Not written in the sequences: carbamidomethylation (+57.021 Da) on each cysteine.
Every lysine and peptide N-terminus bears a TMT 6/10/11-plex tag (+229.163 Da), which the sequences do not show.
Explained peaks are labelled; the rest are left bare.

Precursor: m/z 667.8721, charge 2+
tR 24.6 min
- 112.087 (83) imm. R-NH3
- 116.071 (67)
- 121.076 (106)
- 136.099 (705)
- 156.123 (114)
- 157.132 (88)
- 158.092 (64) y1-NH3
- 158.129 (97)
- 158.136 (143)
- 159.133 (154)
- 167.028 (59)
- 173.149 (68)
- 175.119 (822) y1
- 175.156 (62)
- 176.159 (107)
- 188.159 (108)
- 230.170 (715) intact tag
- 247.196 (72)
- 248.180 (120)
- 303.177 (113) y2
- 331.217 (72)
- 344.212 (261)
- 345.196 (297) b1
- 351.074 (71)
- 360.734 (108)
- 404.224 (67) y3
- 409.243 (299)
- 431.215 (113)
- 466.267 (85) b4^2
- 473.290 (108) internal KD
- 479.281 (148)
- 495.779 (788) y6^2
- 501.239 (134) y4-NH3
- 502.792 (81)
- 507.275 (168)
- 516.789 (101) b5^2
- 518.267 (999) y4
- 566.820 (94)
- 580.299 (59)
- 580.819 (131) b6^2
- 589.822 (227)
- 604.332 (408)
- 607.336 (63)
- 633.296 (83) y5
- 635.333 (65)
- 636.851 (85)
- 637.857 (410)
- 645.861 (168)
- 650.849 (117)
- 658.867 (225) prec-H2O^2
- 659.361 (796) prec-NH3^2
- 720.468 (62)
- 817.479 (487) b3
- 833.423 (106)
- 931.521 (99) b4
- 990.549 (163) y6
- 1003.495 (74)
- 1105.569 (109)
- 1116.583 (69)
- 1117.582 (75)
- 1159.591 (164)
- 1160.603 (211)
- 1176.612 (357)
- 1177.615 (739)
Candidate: DKDNTQR, high
Modified residues: only the fixed ones | Elemental formula: C49[13C]8H97N15[15N]2O19 | Intensity explained: 47% | Bond coverage: 6 of 6 | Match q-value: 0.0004

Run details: Species sampled: Mus musculus. The sample: material: CD4+ T cell blasts; extract: streptavidin affinity purification; mixed: p110δ-AviTag vs control pull-down, unstimulated vs TCR-stimulated. Enzyme: trypsin. The spectra come from Q Exactive Plus, and fragmentation was by HCD.